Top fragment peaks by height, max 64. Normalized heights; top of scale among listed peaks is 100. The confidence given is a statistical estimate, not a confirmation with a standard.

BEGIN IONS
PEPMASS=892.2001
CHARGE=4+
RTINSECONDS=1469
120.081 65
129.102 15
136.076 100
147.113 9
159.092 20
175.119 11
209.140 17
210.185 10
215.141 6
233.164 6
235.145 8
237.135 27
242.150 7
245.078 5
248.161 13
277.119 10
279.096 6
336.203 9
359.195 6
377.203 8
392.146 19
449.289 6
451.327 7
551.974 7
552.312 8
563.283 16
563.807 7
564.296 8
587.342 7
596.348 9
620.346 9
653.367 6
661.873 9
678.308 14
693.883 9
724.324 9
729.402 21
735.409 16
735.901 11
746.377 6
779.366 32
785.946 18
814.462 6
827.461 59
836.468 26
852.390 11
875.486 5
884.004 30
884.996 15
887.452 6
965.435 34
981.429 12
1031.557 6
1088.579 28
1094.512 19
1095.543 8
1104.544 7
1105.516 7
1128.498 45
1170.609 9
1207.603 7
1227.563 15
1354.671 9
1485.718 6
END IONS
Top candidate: HVVLSQDIPHIFALTLFEDYVYWTDWETK, 99%
Modified residues: none; Precursor mass error: +3.0 ppm; Bond coverage: 19 of 28; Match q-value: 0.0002; Neutral mass: 3564.771 Da; Order not fixed by the main ion series: H1-V2, S5-H10, L16-D19
Fragment ions: 136.076 is imm(Y), 120.081 is imm(F), 827.461 is b15-H2O++, 1128.498 is y8, 965.435 is y7, 779.366 is y6, 884.004 is b16-H2O++, 1088.579 is b19++, 237.135 is b2, 836.468 is b15++, 729.402 is b13++, 159.092 is imm(W), 392.146 is internal-FED, 785.946 is b14++, 209.140 is a2, 563.283 is y4, 129.102 is y1-H2O, 1227.563 is y9, 678.308 is y5, 248.161 is y2, 277.119 is internal-FE, 336.203 is b3, 620.346 is b11++, 147.113 is y1, 693.883 is b12++, 377.203 is y3, 563.807 is b10++, 449.289 is b4, 215.141 is internal-LT, 359.195 is y3-H2O, 279.096 is internal-DY, 245.078 is internal-ED

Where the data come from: Single run from the rat cardiomyoblast cell line H9c2, labelled GA. Sample details: strain: H9c2. The digesting enzyme was trypsin. Peptide fragmentation: HCD.